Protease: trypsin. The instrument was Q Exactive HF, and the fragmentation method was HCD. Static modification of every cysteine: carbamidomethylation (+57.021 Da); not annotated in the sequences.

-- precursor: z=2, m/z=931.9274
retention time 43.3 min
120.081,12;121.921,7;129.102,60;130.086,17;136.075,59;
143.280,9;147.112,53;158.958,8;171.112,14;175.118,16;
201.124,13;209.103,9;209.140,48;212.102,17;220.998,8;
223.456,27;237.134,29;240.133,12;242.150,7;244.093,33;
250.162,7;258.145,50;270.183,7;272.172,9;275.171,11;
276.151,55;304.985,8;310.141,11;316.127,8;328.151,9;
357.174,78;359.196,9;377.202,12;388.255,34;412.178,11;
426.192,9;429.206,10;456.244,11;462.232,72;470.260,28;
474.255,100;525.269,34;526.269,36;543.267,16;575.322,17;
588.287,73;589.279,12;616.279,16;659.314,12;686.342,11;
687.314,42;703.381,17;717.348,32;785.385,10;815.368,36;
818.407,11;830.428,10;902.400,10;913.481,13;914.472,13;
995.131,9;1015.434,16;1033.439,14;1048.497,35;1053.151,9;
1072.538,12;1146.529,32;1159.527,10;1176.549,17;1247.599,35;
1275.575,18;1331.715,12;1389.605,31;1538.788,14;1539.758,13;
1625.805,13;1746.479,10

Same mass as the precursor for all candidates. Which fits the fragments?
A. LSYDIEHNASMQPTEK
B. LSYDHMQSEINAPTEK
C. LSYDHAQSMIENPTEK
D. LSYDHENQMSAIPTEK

C fits best. Matched b and y fragment ions: 6 for A, 8 for B, 18 for C and 8 for D.

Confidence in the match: almost certain, 99%
Annotation: 147.112 y1; 276.151 y2; 377.202 y3; 474.255 y4; 717.348 y6; 830.428 y7; 1048.497 y9; 1176.549 y10; 1247.599 y11; 201.124 b2; 616.279 b5; 687.314 b6; 815.368 b7; 902.400 b8; 1033.439 b9; 1146.529 b10; 1275.575 b11; 1389.605 b12; 129.102 y1-H2O; 130.086 y1-NH3; 258.145 y2-H2O; 359.196 y3-H2O; 456.244 y4-H2O; 1159.527 y10-NH3; 1015.434 b9-H2O; 659.314 a6; 209.103 int. HA; 212.102 int. NP; 244.093 int. EN; 310.141 int. PTE-H2O; 328.151 int. PTE; 357.174 int. IEN; 136.075 imm. Y